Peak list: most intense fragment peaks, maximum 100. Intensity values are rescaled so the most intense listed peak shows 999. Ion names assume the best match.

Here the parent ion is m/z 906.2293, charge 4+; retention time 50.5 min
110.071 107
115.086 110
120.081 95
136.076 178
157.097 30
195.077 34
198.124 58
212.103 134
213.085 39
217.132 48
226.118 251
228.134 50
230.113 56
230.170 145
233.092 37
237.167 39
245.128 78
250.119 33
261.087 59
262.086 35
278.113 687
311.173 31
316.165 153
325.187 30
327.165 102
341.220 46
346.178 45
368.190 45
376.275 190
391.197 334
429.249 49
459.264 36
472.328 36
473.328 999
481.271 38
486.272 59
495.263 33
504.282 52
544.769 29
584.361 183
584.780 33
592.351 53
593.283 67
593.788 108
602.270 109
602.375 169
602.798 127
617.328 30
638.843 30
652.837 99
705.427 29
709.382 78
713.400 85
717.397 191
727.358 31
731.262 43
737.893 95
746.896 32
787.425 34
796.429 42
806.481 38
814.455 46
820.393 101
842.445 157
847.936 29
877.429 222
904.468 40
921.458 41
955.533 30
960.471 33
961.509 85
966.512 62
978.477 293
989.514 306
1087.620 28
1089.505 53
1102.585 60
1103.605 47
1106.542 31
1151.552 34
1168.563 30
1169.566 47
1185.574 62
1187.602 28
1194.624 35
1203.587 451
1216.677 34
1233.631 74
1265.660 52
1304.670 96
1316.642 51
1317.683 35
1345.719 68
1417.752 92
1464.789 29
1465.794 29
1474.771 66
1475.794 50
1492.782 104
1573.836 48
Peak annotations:
mz,ion
376.275,y1
473.328,y2
237.167,y2^2
602.375,y3
717.397,y4
877.429,y5
978.477,y6
1106.542,y7
1203.587,y8
278.113,b2
391.197,b3
504.282,b4
1216.677,b8
1345.719,b9
1492.782,b10
746.896,b10^2
904.468,b13^2
584.361,y3-H2O
960.471,y6-H2O
1089.505,y7-NH3
544.769,y7-H2O^2
1185.574,y8-H2O
593.788,y8-NH3^2
261.087,b2-NH3
486.272,b4-H2O
1474.771,b10-H2O
737.893,b10-H2O^2
250.119,a2
1464.789,a10
157.097,internal-GV
198.124,internal-PQ-CO
212.103,internal-QT-H2O
217.132,internal-FP-CO
226.118,internal-PQ
228.134,internal-NI
230.113,internal-QT
245.128,internal-FP
262.086,internal-TC[Carbamidomethyl]
316.165,internal-PFA
327.165,internal-PQT
341.220,internal-NIL
429.249,internal-PFAL
713.400,internal-PEK[TMT6plex]E
731.262,internal-PQTC[Carbamidomethyl]DE
842.445,internal-PEK[TMT6plex]EE
989.514,internal-PEK[TMT6plex]EEF
120.081,Imm-F
136.076,Imm-Y
230.170,whole tag
1465.794,a10+i
Putative peptide: YNILPEK[TMT6plex]EEFPFALGVQTLPQTC[Carbamidomethyl]DEPK[TMT6plex] - confident, 99%
PTMs: a TMT 6/10/11-plex tag on K7, carbamidomethylation on C23 and a TMT 6/10/11-plex tag on K27
Calculated monoisotopic mass: 3620.8842 Da
Error: +1.1 ppm
Cleavages seen: 15 of 26
Protein's organism: Homo sapiens
Neutral mass: 3620.888 Da
Residues the ladder does not order: Y1-N2, P5-E8, P11-A13, L14-L19

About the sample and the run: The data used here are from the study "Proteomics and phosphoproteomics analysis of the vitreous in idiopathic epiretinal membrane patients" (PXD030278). The sample was taken from Homo sapiens. The sample: material: vitreous humor. Digestion enzyme: trypsin. Instrument: Orbitrap Exploris 480, HCD.